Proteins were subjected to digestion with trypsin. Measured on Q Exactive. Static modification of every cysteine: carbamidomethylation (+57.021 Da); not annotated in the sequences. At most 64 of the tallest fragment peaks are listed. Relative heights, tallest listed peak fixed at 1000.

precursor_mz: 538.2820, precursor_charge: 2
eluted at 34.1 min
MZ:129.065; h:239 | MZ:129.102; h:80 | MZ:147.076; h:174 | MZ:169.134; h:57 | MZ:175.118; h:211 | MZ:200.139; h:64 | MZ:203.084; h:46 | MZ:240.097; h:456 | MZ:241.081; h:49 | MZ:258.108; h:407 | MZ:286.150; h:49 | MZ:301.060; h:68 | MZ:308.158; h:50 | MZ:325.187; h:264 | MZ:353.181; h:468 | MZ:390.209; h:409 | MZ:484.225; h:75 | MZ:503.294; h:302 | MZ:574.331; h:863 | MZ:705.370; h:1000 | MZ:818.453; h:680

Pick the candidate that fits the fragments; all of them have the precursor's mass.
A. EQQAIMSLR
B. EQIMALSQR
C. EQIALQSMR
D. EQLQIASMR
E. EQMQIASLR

(B)
The counts of b and y ions that match are 3 for A, 7 for B, 4 for C, 4 for D and 3 for E.

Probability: 0.99
Explained peaks: 175.118 y1; 390.209 y3; 503.294 y4; 574.331 y5; 705.370 y6; 818.453 y7; 258.108 b2; 286.150 y2-NH3; 240.097 b2-H2O; 241.081 b2-NH3; 353.181 b3-H2O; 484.225 b4-H2O; 203.084 internal MA